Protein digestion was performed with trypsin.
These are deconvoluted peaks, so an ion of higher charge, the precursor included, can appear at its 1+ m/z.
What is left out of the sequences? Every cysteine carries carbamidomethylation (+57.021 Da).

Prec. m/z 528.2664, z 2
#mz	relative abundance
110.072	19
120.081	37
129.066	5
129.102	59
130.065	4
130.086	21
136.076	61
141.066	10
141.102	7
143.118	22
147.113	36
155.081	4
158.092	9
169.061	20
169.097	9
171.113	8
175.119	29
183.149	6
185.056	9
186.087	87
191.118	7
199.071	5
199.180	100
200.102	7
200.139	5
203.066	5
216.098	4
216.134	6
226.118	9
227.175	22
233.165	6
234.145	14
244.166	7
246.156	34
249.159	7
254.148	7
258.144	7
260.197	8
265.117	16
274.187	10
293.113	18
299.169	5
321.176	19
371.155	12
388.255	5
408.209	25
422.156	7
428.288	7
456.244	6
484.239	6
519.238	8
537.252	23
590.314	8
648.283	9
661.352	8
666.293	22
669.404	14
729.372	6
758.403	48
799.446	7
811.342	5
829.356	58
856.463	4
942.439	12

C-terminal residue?
Lysine (K)

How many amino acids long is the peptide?
9 residues in total.

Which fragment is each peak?
147.113 [y1+ +K], 234.145 [y2+ +S], 321.176 [y3+ +S], 408.209 [y4+ +S], 537.252 [y5+ +E], 666.293 [y6+ +E], 829.356 [y7+ +Y], 942.439 [y8+ +L], 227.175 [b2+ +LL], 129.102 [y1-H2O+], 130.086 [y1-NH3+], 216.134 [y2-H2O+], 519.238 [y5-H2O+], 648.283 [y6-H2O+], 811.342 [y7-H2O+], 199.180 [a2+], 265.117 [internal YE-CO], 293.113 [internal YE], 422.156 [internal YEE], 136.076 [immonium Y]

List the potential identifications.
LLYEESSSK (0.99)

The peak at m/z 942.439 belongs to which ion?
m/z 942.439 is due to y8+, that is, the last 8 residues (LYEESSSK), charge 1+.

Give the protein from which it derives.
Zinc finger CCHC domain-containing protein 9 (LOC118272030, A0A9R0EM55, Spodoptera frugiperda), residues 445 to 453 (shared; other genes: 1).

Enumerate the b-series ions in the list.
b2.

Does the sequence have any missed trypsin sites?
Zero.